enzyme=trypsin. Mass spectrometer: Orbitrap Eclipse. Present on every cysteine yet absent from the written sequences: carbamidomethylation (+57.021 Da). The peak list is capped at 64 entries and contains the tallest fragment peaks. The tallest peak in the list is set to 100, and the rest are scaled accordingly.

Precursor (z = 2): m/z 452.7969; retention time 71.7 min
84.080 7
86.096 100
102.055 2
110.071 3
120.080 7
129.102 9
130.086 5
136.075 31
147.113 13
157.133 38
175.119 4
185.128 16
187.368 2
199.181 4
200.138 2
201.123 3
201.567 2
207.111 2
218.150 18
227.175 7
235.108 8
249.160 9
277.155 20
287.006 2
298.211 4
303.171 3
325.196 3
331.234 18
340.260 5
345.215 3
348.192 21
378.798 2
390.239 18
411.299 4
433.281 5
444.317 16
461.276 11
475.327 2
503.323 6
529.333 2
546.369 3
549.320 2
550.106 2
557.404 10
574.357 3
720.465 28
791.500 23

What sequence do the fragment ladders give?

The 2+ precursor at m/z 452.7969 corresponds to a neutral mass of 903.579 Da.

y series | from C-terminus | start H2O + H+ (19.018):
y1 147.113: +128.095 = K
y2 218.150: +71.037 = A
y3 331.234: +113.084 = L/I
y4 444.317: +113.083 = L/I
y5 557.404: +113.087 = L/I
y6 720.465: +163.061 = Y
y7 791.500: +71.035 = A
Between the last y ion and the whole peptide (MH+): 113.09 = L/I

b series | from N-terminus | start H+ (1.007):
b2 185.128: +184.121 = a mass that would fit A + L/I
b3 348.192: +163.064 = Y
b4 461.276: +113.084 = L/I
b5 574.357: +113.081 = L/I
Delta mass, final b ion to full peptide (MH+ minus water): 312.22 = a mass that would fit R + R

Peptide: LAYLLLAK | calculated mass: 903.579 Da. These steps cannot tell L from I.

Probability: 99%
Peak labels: 86.096 = immonium L/I | 157.133 = a2 | 136.075 = immonium Y | 720.465 = y6 | 791.500 = y7 | 348.192 = b3 | 277.155 = int. YL | 331.234 = y3 | 390.239 = int. YLL | 218.150 = y2 | 444.317 = y4 | 185.128 = b2 | 147.113 = y1 | 461.276 = b4 | 557.404 = y5 | 129.102 = y1-H2O | 249.160 = int. YL-CO | 235.108 = int. AY | 227.175 = int. LL | 84.080 = immonium K-NH3 | 503.323 = int. YLLL | 130.086 = y1-NH3 | 340.260 = int. LLL | 433.281 = a4 | 411.299 = int. LLLA | 199.181 = int. LL-CO | 298.211 = int. LLA | 201.123 = y2-NH3 | 574.357 = b5 | 546.369 = a5 | 207.111 = int. AY-CO | 200.138 = y2-H2O